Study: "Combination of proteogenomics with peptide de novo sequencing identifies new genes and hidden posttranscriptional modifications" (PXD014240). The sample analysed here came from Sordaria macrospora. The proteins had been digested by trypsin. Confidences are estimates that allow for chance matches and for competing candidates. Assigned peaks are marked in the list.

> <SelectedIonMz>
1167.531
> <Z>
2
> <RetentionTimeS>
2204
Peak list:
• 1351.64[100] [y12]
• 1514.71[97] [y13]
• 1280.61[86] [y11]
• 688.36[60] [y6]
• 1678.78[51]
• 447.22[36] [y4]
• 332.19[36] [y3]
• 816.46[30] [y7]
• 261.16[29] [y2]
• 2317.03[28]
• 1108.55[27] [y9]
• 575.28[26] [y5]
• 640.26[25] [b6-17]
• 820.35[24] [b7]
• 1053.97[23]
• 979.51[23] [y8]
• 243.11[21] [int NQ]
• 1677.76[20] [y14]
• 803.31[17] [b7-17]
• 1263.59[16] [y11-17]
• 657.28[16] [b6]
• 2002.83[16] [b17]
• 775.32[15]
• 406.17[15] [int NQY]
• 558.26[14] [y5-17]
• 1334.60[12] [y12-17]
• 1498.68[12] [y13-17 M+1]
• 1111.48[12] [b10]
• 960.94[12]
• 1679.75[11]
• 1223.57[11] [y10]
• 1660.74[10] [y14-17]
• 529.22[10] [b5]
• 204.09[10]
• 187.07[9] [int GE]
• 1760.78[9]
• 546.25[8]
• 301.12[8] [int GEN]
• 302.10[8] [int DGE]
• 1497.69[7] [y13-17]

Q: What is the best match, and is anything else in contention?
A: LDGENQYYAGDEYKLQDANK (0.99)

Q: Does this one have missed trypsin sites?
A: The count is 1, after K14.

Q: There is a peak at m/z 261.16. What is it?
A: m/z 261.16 is identified as y2, representing the last 2 residues (NK), charge 1+.

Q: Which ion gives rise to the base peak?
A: Assignment for m/z 1351.64: y12, i.e. the last 12 residues (AGDEYKLQDANK), charge 1+.